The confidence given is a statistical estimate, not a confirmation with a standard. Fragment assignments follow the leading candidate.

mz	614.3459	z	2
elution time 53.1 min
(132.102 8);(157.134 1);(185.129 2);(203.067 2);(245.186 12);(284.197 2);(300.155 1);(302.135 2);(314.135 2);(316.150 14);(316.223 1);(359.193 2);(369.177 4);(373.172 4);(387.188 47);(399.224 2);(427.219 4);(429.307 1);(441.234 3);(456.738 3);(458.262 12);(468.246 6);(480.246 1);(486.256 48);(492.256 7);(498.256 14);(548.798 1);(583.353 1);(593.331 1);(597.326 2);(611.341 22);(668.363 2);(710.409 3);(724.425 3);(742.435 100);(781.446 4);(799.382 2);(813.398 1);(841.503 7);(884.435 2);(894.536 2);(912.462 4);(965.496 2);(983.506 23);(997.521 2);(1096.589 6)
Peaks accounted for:
  132.102 y1
  245.186 y2
  316.223 y3
  429.307 y4
  742.435 y7
  841.503 y8
  203.067 b2
  316.150 b3
  387.188 b4
  486.256 b5
  799.382 b8
  912.462 b9
  983.506 b10
  1096.589 b11
  724.425 y7-H2O
  894.536 y9-H2O
  369.177 b4-H2O
  468.246 b5-H2O
  965.496 b10-H2O
  359.193 a4
  458.262 a5
  157.134 internal LA-CO
  185.129 internal LA
  284.197 internal LAV
  300.155 internal DLA
  314.135 internal PSE
  399.224 internal DLAV
  427.219 internal PSEL
  498.256 internal PSELA
  611.341 internal PSELAL
Ranking:
1. SDLAVPSELALL, firm
Modified residues: none | Molecular formula: C55H94N12O19 | Theoretical neutral mass: 1226.6758 Da | Precursor mass error: +1.2 ppm | Explained intensity: 90% | Backbone bonds with an ion: 8 of 11 | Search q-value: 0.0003 | Protein: Galectin-3-binding protein (LGALS3BP, Q08380) | Precursor neutral mass: 1226.677 Da

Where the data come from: Sampled organism(s): Homo sapiens. Sample conditions: strain: SH-SY5Y; material: conditioned culture medium (secretome); genotype: wild type; medium: serum-free RPMI. Proteolytic enzyme: trypsin. Measured on Orbitrap Fusion (HCD).